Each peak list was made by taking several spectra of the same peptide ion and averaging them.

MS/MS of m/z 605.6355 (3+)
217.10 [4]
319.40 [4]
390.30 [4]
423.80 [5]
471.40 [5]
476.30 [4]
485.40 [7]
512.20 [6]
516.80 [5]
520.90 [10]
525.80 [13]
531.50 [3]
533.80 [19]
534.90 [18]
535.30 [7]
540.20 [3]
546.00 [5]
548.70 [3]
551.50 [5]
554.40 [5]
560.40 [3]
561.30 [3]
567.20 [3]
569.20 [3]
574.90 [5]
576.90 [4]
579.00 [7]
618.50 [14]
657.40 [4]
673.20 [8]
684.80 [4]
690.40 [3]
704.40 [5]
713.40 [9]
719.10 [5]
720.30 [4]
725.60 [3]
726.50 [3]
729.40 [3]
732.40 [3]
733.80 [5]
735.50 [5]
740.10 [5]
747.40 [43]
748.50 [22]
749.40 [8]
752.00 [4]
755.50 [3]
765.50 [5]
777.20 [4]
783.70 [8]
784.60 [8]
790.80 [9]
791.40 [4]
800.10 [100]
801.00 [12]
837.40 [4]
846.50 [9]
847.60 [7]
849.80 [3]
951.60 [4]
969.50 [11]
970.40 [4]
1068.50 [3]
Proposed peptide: DTPRPESWVEDIATAK
Conf.: 0.99
Other possibilities: -
PTMs: none | Monoisotopic mass: 1813.8846 Da | Share of listed intensity explained: 52% | Organism: Escherichia coli
Marked peaks: b2 = 217.10, y4 = 390.30, y8(2+) = 423.80, y9(2+) = 516.80, b9-H2O(2+) = 525.80, y14(3+) = 533.80, y10(2+) = 560.40, y6 = 618.50, b12(2+) = 713.40, y7-H2O = 729.40, y7 = 747.40, y7 isotope = 748.50, y14(2+) = 800.10, y8 = 846.50, b8 = 969.50, b8 isotope = 970.40, b9 = 1068.50

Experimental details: Sample source (organism): Escherichia coli. Fragmentation by CID. Fragment m/z values are accurate only to about 0.5.